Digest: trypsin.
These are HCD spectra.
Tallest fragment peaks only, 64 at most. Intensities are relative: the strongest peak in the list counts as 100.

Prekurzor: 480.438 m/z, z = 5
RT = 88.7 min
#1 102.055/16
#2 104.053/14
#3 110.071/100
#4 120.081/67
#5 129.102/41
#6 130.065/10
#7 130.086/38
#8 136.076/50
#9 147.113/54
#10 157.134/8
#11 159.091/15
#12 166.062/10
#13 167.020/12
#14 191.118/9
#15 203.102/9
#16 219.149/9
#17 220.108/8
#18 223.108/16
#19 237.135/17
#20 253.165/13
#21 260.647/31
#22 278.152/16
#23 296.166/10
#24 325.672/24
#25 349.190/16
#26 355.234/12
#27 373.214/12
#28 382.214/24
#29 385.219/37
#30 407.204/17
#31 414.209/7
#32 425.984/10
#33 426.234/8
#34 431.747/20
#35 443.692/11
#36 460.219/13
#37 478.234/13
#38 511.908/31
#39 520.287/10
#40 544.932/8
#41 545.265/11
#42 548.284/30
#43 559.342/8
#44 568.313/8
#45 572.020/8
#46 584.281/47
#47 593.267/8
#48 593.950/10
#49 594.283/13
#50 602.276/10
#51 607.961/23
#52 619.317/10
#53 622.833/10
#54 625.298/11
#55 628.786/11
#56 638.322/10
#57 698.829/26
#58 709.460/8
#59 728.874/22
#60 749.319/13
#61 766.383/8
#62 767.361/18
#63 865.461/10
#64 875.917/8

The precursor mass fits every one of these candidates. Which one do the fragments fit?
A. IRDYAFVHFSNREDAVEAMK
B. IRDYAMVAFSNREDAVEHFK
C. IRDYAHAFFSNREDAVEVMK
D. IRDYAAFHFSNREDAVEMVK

Candidate A. Per candidate, the matched b and y ions number 18 for A, 5 for B, 7 for C and 5 for D.

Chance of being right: 0.99
Peak annotations:
| m/z | ion |
|---|---|
| 147.113 | y1 |
| 278.152 | y2 |
| 349.190 | y3 |
| 478.234 | y4 |
| 625.298 | y11 2+ |
| 698.829 | y12 2+ |
| 767.361 | y13 2+ |
| 511.908 | y13 3+ |
| 544.932 | y14 3+ |
| 593.950 | y15 3+ |
| 385.219 | b3 |
| 548.284 | b4 |
| 619.317 | b5 |
| 766.383 | b6 |
| 865.461 | b7 |
| 875.917 | b14 2+ |
| 584.281 | b14 3+ |
| 607.961 | b15 3+ |
| 129.102 | y1-H2O |
| 130.086 | y1-NH3 |
| 460.219 | y4-H2O |
| 253.165 | b2-NH3 |
| 520.287 | a4 |
| 237.135 | int(VH) |
| 102.055 | imm E |
| 104.053 | imm M |
| 110.071 | imm H |
| 120.081 | imm F |
| 136.076 | imm Y |
| 545.265 | y14 3+ 13C |
| 594.283 | y15 3+ 13C |